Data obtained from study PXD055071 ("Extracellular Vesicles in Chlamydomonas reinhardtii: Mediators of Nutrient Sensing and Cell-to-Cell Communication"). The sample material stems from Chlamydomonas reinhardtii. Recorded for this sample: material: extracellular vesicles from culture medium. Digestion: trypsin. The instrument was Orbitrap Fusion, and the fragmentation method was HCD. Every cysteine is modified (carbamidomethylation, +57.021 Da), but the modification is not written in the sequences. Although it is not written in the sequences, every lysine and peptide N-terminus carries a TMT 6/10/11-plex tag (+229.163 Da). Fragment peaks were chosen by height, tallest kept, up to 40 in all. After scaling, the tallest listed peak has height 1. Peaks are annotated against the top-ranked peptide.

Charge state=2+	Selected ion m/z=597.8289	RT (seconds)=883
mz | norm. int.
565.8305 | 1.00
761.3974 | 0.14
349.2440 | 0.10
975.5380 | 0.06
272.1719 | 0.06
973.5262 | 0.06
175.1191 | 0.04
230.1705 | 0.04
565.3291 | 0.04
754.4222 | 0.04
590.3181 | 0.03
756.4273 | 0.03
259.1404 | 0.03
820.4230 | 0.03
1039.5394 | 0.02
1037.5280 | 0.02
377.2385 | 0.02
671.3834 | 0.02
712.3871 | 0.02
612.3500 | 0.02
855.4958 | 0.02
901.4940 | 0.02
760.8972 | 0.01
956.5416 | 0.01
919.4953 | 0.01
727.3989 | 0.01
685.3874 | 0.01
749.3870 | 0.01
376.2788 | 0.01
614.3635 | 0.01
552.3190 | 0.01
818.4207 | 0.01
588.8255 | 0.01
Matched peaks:
y1: 175.1191
intact tag: 230.1705
y2-NH3: 259.1404
a1: 349.2440
b1: 377.2385
parent-CH4SO^2+: 565.8305
parent-H2O^2+: 588.8255
y6: 614.3635
y7: 671.3834
b5-CH4SO: 685.3874
b5: 749.3870
y8-CH4SO: 754.4222
b6-CH4SO: 756.4273
y8: 818.4207
b6: 820.4230
b7-CH4SO: 855.4958
b7: 919.4953
b8-CH4SO: 956.5416
Assignment: FM[+15.9949]GPAAVTR (prob. 0.99)
Mods: oxidation on M2; Elemental formula: C50[13C]4H88N13[15N]O14S; Precursor error: +0.2 ppm; Intensity explained: 73%; Backbone bonds with an ion: 7 of 8; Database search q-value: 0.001; Protein match: Uncharacterized protein (CHLRE_02g078450v5, A0A2K3E0E1); Neutral mass: 1193.643 Da; Stretches of unproven order: P4-A5